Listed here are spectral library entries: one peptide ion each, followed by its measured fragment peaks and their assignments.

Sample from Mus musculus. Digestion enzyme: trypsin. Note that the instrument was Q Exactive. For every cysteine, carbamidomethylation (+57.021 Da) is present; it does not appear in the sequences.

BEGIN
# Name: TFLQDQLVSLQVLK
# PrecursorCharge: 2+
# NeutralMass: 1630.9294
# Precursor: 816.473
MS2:
131.118 0.089
147.112 0.156 "y1"
221.127 1.000 "a2"
242.148 0.143 "internal LQ"
244.091 0.155 "internal QD"
249.123 0.691 "b2"
357.174 0.195 "internal LQD"
487.322 0.130 "y4"
687.434 0.442 "y6"
786.505 0.601 "y7"
899.588 0.218 "y8"
1027.642 0.141 "y9"
1142.673 0.573 "y10"
END
Chance of being right: 0.99

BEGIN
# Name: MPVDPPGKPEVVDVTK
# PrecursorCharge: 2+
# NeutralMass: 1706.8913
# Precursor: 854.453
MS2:
147.113 0.051 "y1"
169.134 0.035 "internal PV-28"
183.113 0.046
197.129 0.049 "internal PV"
201.105 0.079 "a2"
216.465 0.040
229.100 0.070 "b2"
248.161 0.208 "y2"
283.176 0.070 "internal PGK"
310.157 0.055 "b3-18"
312.155 0.501 "internal PVD"
328.169 0.340 "b3"
347.228 0.068 "y3"
376.155 0.059
380.229 0.160 "internal PPGK"
443.195 0.574 "b4"
451.213 0.067
519.294 0.071
605.244 0.056
633.358 0.994 "y12^2+"
633.860 1.000 "y12^2+ 13C"
788.926 0.178 "y15^2+"
789.440 0.061 "y7"
877.391 0.172
886.485 0.432 "y8"
919.488 0.259
976.459 0.075
1018.555 0.177
1071.605 0.079 "y10"
1168.658 0.194 "y11"
1265.706 0.800 "y12"
END
Chance of being right: 0.99

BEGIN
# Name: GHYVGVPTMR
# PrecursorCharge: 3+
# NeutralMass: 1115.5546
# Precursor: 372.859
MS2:
130.087 0.032
136.076 0.188 "imm(Y)"
155.082 0.040
157.098 0.043 "internal VG"
158.093 0.118 "y1-17"
167.093 0.149 "a2"
171.113 0.039 "internal PT-28"
175.119 0.466 "y1"
178.061 0.245
181.097 0.047 "internal PT-18"
195.088 0.612 "b2"
199.108 0.044 "internal PT"
205.101 0.062
215.116 0.048
221.116 0.032
228.113 0.068
242.139 0.135
249.134 0.156
252.110 0.035
252.634 0.293 "y4^2+"
269.978 0.105
270.976 0.032
285.010 0.656
286.010 0.759
287.006 0.640
289.133 0.065 "y2-17"
300.061 0.037
301.059 0.033
301.128 0.041 "internal HY"
302.243 0.036
303.019 0.048
306.160 0.234 "y2"
323.183 0.060
340.141 0.101 "b3-18"
351.178 0.048
354.885 0.147
355.070 0.493
356.070 0.699
357.067 0.590
358.151 0.439 "b3"
369.188 0.037
382.186 0.032
387.177 0.032
389.195 0.033 "y3-18"
394.190 0.041
407.182 0.054
407.207 0.729 "y3"
412.198 0.127
415.173 0.129
417.192 0.063
430.338 0.058
442.223 0.040
460.235 0.039
479.203 0.040
485.213 0.123
486.248 0.595 "y4-18"
504.261 1.000 "y4"
514.241 0.494 "b5"
523.822 0.122
580.339 0.057
585.316 0.049 "y5-18"
587.850 0.119
613.308 0.046 "b6"
789.487 0.052
END
Chance of being right: 0.99

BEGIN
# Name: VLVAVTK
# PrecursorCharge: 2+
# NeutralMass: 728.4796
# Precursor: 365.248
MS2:
130.066 0.023
130.087 0.067 "y1-17"
143.118 0.191 "internal VA-28"
147.113 0.134 "y1"
171.113 0.255 "internal VA"
175.119 0.135
175.203 0.027
185.165 0.846 "a2"
201.123 0.054 "y4-17^2+"
213.160 0.318 "b2"
230.150 0.174 "y2-18"
244.165 0.040
248.161 0.680 "y2"
270.181 0.137 "internal VAV"
272.161 0.047 "internal AVT"
284.197 0.147 "internal LVA"
316.987 0.035
322.188 0.055
347.229 0.317 "y3"
353.221 0.040
355.272 0.036 "a4"
371.229 0.118 "internal VAVT"
383.265 0.037 "b4"
418.266 0.461 "y4"
427.205 0.040
517.336 1.000 "y5"
540.289 0.040
630.419 0.296 "y6"
712.766 0.047
END
Chance of being right: 0.99

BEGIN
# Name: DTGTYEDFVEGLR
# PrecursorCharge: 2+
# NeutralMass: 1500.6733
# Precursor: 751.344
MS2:
136.076 0.306 "imm(Y)"
143.118 0.050
144.065 0.061
159.076 0.061 "internal TG"
175.119 0.233 "y1"
189.087 0.250 "a2"
199.071 0.126 "b2-18"
217.082 0.072 "b2"
256.093 0.231 "b3-18"
345.224 0.327 "y3"
357.140 0.137 "b4-18"
375.151 0.093 "b4"
474.268 0.273 "y4"
573.335 0.136 "y5"
720.403 0.901 "y6"
835.429 1.000 "y7"
946.461 0.101 "y8-18"
947.464 0.118 "y8-18 13C"
964.474 0.832 "y8"
1127.534 0.622 "y9"
END
Chance of being right: 0.99